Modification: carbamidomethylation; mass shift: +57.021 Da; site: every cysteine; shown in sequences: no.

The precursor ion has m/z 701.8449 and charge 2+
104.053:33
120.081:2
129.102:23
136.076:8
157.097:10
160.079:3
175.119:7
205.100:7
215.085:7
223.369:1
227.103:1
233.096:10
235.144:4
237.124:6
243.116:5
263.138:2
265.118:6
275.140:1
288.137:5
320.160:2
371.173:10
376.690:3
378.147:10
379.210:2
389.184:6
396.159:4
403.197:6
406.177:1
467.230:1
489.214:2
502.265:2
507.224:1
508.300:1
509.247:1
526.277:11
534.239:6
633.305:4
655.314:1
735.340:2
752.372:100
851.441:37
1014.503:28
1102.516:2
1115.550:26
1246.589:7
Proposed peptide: GVMTYVPEFGFR
Confidence: very strong
Not ruled out: none in contention
PTMs: none | Chemical formula: C66H95N15O17S | Calculated monoisotopic mass: 1401.6751 Da | Precursor mass error: +0.1 ppm | Matched intensity: 93% | Source protein: Nitrogen regulatory protein P-II (NVIE_003920, A0A060HGW1) | Taxon: Nitrososphaera viennensis | Precursor neutral mass: 1401.675 Da
Fragment matches: Imm-M 104.053 | Imm-F 120.081 | a2 129.102 | Imm-Y 136.076 | b2 157.097 | y1 175.119 | int. MT-CO 205.100 | int. MT-H2O 215.085 | int. PE 227.103 | int. MT 233.096 | int. YV-CO 235.144 | int. TY-CO 237.124 | int. YV 263.138 | int. TY 265.118 | b3 288.137 | b4-H2O 371.173 | y6²⁺ 376.690 | int. MTY-H2O 378.147 | y3 379.210 | b4 389.184 | int. MTY 396.159 | y4-NH3 509.247 | y4 526.277 | b5-H2O 534.239 | b6-H2O 633.305 | y5 655.314 | y6-NH3 735.340 | y6 752.372 | y7 851.441 | y8 1014.503 | y9 1115.550 | y10 1246.589

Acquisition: The biological material was derived from Nitrososphaera viennensis EN76. The sample: strain: EN76; material: cells; treatment: copper limitation (TETA chelator); time: 13 days; extract: TRIzol protein extract. The sample was digested using trypsin. Instrument for these spectra: Q Exactive Plus. Note that fragments of known charge are reported as if singly charged.